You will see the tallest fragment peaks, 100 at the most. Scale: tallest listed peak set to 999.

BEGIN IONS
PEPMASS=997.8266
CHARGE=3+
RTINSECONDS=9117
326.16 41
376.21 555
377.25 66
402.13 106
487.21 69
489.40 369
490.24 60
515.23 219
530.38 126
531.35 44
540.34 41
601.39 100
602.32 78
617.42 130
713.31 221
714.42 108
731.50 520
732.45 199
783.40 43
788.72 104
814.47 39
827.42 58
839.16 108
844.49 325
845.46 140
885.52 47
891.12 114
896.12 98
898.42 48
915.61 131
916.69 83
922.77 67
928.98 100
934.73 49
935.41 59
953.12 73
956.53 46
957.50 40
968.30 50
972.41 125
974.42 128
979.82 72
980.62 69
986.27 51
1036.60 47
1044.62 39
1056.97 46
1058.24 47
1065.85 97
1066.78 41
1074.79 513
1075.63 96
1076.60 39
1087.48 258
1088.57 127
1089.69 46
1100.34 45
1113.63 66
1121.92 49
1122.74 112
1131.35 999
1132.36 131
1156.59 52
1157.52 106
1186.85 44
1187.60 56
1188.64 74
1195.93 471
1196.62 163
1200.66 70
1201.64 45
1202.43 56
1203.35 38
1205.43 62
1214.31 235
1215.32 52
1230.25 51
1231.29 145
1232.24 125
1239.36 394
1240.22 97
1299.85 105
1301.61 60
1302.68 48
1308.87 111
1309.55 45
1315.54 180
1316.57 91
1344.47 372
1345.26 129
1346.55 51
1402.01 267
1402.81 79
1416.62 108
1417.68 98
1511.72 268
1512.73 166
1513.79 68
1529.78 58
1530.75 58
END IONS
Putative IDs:
1. [Acetyl]-M[Oxidation]DPLSELQDDLTLDDTSEALNQLK[TMT6plex]: 0.99
Elemental formula: C123[13C]4H208N29[15N]O50S
Theoretical neutral mass: 2990.4481 Da
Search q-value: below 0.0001
Protein match: Rho GTPase-activating protein 1 (ARHGAP1, Q07960)
Location: 1-24
Residues whose order the peaks leave open: E6-Q8, D14-S17, A19-L20
Peak assignments: 376.21 y1, 377.25 y1 isotope, 402.13 b3, 489.40 y2, 490.24 y2 isotope, 515.23 b4, 617.42 y3, 713.31 b6-18, 731.50 y4, 732.45 y4 isotope, 788.72 y12(2+), 839.16 y13(2+), 844.49 y5 or b7, 915.61 y6, 916.69 y6 isotope, 953.12 y15(2+), 972.41 b8, 974.42 b17(2+), 1044.62 y7, 1074.79 y17(2+) or b19(2+), 1087.48 b9, 1088.57 b9 isotope, 1113.63 y8-18, 1131.35 y18(2+) or b20(2+), 1195.93 y19(2+), 1202.43 b10, 1203.35 b10 isotope, 1239.36 y20(2+), 1299.85 b23-18(2+), 1308.87 b23(2+), 1315.54 b11, 1316.57 b11 isotope, 1344.47 y22(2+), 1402.01 y23(2+), 1416.62 b12, 1417.68 b12 isotope, 1511.72 b13-18, 1512.73 b13-18 isotope, 1529.78 b13, 1530.75 b13 isotope

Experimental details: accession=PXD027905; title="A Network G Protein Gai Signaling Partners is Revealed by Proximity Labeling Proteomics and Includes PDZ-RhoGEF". Sample species: Homo sapiens. Proteolytic enzyme: trypsin. The instrument was Orbitrap Fusion, and the fragmentation method was CID. Fragment masses are of low resolution, good to about 0.5 m/z.